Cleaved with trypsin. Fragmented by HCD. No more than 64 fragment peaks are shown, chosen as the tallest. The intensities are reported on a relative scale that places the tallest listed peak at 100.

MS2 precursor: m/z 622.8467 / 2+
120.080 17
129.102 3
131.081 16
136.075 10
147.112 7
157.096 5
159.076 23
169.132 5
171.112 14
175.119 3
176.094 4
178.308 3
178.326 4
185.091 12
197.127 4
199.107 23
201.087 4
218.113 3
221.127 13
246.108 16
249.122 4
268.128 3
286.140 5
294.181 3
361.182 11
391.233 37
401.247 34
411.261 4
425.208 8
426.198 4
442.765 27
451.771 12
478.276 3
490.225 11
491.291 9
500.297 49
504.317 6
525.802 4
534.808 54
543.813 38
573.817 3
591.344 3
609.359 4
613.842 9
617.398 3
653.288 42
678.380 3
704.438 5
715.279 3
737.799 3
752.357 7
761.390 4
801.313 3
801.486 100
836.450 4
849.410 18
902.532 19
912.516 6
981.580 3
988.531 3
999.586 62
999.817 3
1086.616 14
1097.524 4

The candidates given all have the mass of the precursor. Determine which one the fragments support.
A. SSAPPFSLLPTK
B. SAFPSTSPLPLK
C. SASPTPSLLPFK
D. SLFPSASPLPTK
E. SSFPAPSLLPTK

SASPTPSLLPFK, candidate C. Number of matched b and y ions: 6 for A, 5 for B, 16 for C, 1 for D and 2 for E.

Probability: 0.99
Matched peaks: 120.080 -> Imm-F, 129.102 -> y1-H2O, 131.081 -> a2, 147.112 -> y1, 157.096 -> int SP-CO, 159.076 -> b2, 171.112 -> int PT-CO, 185.091 -> int SP, 199.107 -> int PT, 218.113 -> a3, 246.108 -> b3, 268.128 -> int SPT-H2O, 286.140 -> int SPT, 294.181 -> y2, 391.233 -> y3, 401.247 -> y7^2+, 411.261 -> int PSLL, 426.198 -> b5-H2O, 442.765 -> y8-H2O^2+, 451.771 -> y8^2+, 491.291 -> y9-H2O^2+, 500.297 -> y9^2+, 504.317 -> y4, 534.808 -> y10-H2O^2+, 543.813 -> y10^2+, 609.359 -> int PTPSLL, 613.842 -> p-H2O^2+, 617.398 -> y5, 704.438 -> y6, 801.486 -> y7, 836.450 -> b9-H2O, 902.532 -> y8, 981.580 -> y9-H2O, 999.586 -> y9, 1086.616 -> y10